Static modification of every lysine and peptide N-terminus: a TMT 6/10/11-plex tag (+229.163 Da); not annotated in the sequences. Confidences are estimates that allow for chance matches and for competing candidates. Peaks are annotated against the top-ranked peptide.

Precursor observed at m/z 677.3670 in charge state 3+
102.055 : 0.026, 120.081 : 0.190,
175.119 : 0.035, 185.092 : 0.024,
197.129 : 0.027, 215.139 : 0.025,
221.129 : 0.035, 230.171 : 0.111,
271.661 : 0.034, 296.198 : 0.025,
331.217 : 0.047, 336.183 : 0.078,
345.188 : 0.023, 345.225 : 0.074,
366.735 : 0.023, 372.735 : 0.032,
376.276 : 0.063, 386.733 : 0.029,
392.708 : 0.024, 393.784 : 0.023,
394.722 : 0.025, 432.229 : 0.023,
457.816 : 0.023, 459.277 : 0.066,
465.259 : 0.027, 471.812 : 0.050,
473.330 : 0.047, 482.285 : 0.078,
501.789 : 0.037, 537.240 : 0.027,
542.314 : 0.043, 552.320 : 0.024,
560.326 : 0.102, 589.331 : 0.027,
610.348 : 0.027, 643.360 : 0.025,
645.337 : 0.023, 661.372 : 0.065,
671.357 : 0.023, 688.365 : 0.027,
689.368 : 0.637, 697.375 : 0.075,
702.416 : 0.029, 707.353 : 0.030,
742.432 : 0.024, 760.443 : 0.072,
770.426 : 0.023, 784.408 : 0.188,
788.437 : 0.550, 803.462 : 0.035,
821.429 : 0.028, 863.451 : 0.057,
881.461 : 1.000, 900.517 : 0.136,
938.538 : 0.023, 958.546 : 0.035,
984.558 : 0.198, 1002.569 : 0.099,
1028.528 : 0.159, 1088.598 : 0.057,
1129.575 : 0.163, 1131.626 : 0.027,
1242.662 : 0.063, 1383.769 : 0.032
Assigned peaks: 175.119 -> y1+; 345.225 -> y3+; 482.285 -> y4+; 610.348 -> y5+; 697.375 -> y6+; 784.408 -> y7+; 392.708 -> y7++; 881.461 -> y8+; 1028.528 -> y9+; 1129.575 -> y10+; 1242.662 -> y11+; 331.217 -> b1+; 459.277 -> b2+; 560.326 -> b3+; 689.368 -> b4+; 788.437 -> b5+; 1002.569 -> b7+; 465.259 -> y4-NH3+; 863.451 -> y8-H2O+; 432.229 -> y8-H2O++; 542.314 -> b3-H2O+; 770.426 -> b5-H2O+; 984.558 -> b7-H2O+; 1131.626 -> b8-H2O+; 661.372 -> a4+; 760.443 -> a5+; 185.092 -> internal-PS; 197.129 -> internal-LT-H2O; 215.139 -> internal-LT; 537.240 -> internal-PSSQH; 102.055 -> immonium E; 120.081 -> immonium F; 230.171 -> cleaved tag
Interpretation: TQTEVLTFPSSQHGLR
Estimated confidence: 0.99
Chemical formula: C86[13C]4H145N24[15N]O28 | Share of listed intensity explained: 79% | Measured neutral mass: 2029.079 Da | Residues the ladder does not order: G14-L15

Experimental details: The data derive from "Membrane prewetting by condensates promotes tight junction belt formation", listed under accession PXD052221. Organism of origin: Canis lupus familiaris. Recorded for this sample: strain: MDCK-II. Proteins were digested with trypsin. These spectra were measured on Orbitrap Fusion Lumos.